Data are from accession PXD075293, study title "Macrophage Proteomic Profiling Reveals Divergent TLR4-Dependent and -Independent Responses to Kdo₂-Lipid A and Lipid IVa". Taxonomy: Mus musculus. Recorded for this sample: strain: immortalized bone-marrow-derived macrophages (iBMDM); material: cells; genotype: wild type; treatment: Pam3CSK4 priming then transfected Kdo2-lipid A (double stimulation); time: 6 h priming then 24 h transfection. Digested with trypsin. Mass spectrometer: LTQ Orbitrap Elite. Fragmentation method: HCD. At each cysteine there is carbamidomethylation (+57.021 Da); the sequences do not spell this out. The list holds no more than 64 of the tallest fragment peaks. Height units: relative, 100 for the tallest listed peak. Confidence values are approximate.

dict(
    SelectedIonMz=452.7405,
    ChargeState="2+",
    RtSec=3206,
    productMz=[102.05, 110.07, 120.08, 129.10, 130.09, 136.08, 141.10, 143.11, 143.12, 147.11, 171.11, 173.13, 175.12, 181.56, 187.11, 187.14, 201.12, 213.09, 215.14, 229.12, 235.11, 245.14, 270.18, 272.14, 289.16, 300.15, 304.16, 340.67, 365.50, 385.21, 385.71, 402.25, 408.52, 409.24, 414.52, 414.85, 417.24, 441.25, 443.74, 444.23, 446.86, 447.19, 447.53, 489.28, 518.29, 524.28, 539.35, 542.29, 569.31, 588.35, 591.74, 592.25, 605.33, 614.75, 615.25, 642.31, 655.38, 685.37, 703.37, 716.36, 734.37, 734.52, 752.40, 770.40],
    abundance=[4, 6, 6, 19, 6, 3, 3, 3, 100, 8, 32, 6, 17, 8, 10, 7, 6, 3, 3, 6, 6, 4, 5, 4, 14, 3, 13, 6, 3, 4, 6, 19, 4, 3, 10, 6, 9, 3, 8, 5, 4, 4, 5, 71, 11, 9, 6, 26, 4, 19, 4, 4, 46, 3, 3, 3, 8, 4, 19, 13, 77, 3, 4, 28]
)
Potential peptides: {"GIESTLER": "near certain"}
Modifications: none | Monoisotopic mass: 903.4662 Da | Error: +0.3 ppm | Bond coverage: 6 of 7 | Source protein: Eukaryotic translation initiation factor 4 gamma 1 (Eif4g1, Q6NZJ6) | Location: 1282-1289 | Species: Mus musculus | Cleavage: one end was not made by the enzyme
Ion assignments: 102.05: imm E; 143.12: a2; 171.11: b2; 175.12: y1; 187.14: int. TL-CO; 215.14: int. TL; 300.15: b3; 304.16: y2; 417.24: y3; 443.74: prec-H2O++; 518.29: y4; 605.33: y5; 716.36: y6-H2O; 734.37: y6